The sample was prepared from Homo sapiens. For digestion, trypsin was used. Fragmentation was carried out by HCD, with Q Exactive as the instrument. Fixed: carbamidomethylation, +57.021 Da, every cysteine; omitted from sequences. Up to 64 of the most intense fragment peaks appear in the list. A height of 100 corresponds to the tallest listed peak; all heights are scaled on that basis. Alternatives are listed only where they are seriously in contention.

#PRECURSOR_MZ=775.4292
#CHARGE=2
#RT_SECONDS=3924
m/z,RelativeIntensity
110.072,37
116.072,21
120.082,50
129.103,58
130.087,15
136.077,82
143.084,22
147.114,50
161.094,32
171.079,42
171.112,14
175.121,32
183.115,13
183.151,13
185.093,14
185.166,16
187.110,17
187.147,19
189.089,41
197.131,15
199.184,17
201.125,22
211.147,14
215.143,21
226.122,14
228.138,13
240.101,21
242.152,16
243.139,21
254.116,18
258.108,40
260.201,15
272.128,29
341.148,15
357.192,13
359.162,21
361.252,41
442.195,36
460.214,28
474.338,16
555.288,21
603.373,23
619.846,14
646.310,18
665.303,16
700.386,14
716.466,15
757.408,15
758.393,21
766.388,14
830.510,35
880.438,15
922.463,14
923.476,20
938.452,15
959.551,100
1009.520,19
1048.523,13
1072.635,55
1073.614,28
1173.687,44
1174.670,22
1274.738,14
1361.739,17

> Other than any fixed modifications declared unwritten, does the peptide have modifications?
No, there is none to report.

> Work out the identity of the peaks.
959.55: y8 | 129.10: y1-H2O | 1072.64: y9 | 147.11: y1 | 1173.69: y10 | 171.08: b2-H2O | 361.25: y3 | 189.09: b2 | 258.11: b3-H2O | 830.51: y7 | 161.09: a2 | 460.21: b5-H2O | 603.37: y5 | 359.16: b4-H2O | 474.34: y4 | 260.20: y2 | 716.47: y6 | 130.09: y1-NH3 | 1274.74: y11

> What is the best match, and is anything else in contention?
STSTTIENIEITIK
Assignment confidence: secure

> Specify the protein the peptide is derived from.
Gamma-adducin (ADD3, Q9UEY8), residues 650 to 663.